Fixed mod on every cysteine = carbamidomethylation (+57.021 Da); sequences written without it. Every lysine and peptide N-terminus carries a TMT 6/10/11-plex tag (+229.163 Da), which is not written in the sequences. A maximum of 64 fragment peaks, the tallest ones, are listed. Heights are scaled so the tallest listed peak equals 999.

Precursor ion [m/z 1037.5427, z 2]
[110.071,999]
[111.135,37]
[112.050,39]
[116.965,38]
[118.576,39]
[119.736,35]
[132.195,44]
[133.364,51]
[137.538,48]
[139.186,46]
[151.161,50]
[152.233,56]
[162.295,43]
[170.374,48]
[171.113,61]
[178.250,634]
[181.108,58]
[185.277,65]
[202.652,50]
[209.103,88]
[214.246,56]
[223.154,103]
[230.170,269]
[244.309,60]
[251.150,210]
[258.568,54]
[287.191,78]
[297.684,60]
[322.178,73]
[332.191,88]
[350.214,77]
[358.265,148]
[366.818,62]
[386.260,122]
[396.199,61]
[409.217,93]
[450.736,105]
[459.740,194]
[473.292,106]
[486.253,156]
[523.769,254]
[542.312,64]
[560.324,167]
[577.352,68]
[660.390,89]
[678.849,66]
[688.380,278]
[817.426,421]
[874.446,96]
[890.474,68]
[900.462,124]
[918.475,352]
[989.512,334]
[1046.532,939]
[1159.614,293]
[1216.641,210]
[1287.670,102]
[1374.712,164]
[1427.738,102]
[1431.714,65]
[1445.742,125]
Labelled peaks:
110.07,imm H
171.11,internal GI
181.11,internal AH-CO
209.10,internal AH
223.15,internal HL-CO
230.17,tag ion
251.15,internal HL
287.19,b1
358.27,a2
386.26,b2
409.22,internal SAHL
473.29,b3
542.31,b4-H2O
560.32,b4
660.39,a5
688.38,b5
817.43,b6
890.47,a7
900.46,b7-H2O
918.48,b7
989.51,b8
1046.53,b9
1159.61,b10
1216.64,b11
1287.67,b12
1374.71,b13
1427.74,b14-H2O
1445.74,b14
Likeliest peptide: GVSSQETAGIGASAHLVNF, 99%
Chemical formula: C87[13C]4H145N24[15N]O30
Precursor error: +0.7 ppm
Matched intensity: 68%
Backbone bonds with an ion: 14 of 18
Protein: Nicotinamide phosphoribosyltransferase (NAMPT, P43490)
Position in protein: 197-215
Protein's organism: Homo sapiens
Precursor neutral mass: 2073.071 Da

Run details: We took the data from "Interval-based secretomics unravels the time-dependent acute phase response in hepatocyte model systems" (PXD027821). Sample origin: Homo sapiens. Experimental condition: material: secretome (cell culture supernatant). Proteolytic enzyme: trypsin. Instrument = Q Exactive.